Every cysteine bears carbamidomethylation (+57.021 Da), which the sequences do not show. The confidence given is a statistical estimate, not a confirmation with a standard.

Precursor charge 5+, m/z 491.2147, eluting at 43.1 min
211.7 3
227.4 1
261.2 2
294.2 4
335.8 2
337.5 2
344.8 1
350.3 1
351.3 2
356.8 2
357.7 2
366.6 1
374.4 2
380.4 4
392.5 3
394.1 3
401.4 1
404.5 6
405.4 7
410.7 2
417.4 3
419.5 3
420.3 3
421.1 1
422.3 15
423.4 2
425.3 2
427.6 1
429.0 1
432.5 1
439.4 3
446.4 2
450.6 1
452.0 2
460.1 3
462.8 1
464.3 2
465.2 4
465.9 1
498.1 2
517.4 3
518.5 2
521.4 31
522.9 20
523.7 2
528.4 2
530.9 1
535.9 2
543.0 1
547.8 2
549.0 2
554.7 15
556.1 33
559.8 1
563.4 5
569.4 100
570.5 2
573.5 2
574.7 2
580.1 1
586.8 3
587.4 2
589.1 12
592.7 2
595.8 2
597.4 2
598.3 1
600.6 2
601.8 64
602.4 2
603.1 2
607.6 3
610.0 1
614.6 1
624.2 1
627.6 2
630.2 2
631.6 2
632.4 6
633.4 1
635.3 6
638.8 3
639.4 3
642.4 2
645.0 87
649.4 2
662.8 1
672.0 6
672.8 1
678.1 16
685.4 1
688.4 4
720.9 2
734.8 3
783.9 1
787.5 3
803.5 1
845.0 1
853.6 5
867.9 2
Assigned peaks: no assignments
Hits: unassigned

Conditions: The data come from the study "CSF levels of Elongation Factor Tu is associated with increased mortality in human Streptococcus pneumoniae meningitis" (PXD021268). Material from Homo sapiens was analysed. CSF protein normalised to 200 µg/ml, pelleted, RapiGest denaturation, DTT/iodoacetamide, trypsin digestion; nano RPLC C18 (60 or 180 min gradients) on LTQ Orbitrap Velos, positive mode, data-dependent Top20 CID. Sample details: material: cerebrospinal fluid; clinical group: pneumococcal meningitis; time: hospital admission, before antibiotics. Enzymatic digestion was performed using trypsin. Fragmentation type: CID. Fragments were measured at unit resolution, so match them within 0.5 m/z.